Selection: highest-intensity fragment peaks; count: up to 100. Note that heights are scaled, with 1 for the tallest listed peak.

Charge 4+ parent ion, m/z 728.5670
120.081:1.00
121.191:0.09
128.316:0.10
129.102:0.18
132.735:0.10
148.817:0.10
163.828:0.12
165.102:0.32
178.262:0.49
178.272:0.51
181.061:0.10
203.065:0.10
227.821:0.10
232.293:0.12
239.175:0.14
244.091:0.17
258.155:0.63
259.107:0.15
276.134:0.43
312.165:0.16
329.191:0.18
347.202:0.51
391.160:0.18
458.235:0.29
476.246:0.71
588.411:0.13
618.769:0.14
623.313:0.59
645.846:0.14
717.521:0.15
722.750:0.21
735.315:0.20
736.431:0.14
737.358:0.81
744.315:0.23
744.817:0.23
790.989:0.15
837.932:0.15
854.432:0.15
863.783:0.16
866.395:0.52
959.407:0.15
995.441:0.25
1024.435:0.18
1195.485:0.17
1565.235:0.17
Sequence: FQDEEQTEHLTELSDNEENFEATR
Confidence: highly likely
Modified residues: none | Chemical formula: C121H179N33O51 | Precursor error: -1.3 ppm | Measured neutral mass: 2910.239 Da | Residues the ladder does not order: F1-Q2, E4-E12, L13-N16, A22-R24
Interpreted peaks:
immonium F: 120.081
y(3)-H2O^2+: 165.102
internal SD: 203.065
internal QD: 244.091
y(2)-H2O: 258.155
b(2)-NH3: 259.107
b(2): 276.134
y(3)-H2O: 329.191
y(3): 347.202
b(3): 391.160
y(4)-H2O: 458.235
y(4): 476.246
y(5): 623.313
b(12)-H2O^2+: 735.315
y(6): 737.358
b(12)^2+: 744.315
b(12)^2+ 13C: 744.817
y(7): 866.395
y(8): 995.441

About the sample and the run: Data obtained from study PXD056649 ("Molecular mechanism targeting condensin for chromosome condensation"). Sample from Saccharomyces cerevisiae. Sample details: material: recombinant Sgo1 (350-590) with Ycg1 (6-932, delta 499-555)-Brn1 (384-529); treatment: BS3 crosslinking; extract: gel band, trypsin digest. Digestion of the proteins employed trypsin. MS used: Orbitrap Fusion Lumos.